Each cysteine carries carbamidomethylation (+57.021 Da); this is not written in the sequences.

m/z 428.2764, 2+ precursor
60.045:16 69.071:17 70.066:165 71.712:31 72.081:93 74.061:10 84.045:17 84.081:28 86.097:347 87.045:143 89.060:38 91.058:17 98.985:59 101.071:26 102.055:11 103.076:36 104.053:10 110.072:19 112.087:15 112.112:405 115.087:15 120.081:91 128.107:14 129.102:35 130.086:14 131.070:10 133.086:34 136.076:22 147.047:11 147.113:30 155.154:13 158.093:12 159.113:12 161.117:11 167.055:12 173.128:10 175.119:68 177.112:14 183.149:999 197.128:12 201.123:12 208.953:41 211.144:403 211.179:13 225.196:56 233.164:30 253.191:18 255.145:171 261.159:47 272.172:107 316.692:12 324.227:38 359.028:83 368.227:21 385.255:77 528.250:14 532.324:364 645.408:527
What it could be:
#1 [+26.0157]-ALLFIPR, fairly confident, 85%
PTMs: an acetaldehyde adduct on the N-terminus; Error: +0.5 ppm; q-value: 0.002; Order not fixed by the main ion series: A1-L2
Fragment matches: 175.119 [y1]; 272.172 [y2]; 385.255 [y3]; 532.324 [y4]; 645.408 [y5]; 211.144 [b2]; 324.227 [b3]; 158.093 [y1-NH3]; 255.145 [y2-NH3]; 368.227 [y3-NH3]; 183.149 [a2]; 233.164 [int(LF-CO)]; 261.159 [int(LF)]; 70.066 [immonium P]; 86.097 [immonium L/I]; 112.087 [immonium R-NH3]; 120.081 [immonium F]

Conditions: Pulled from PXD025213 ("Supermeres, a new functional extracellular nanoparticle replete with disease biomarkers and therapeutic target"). The origin of the sample is Homo sapiens. The peptides come from proteins digested with trypsin. Acquisition details: instrument Q Exactive Plus, fragmentation HCD.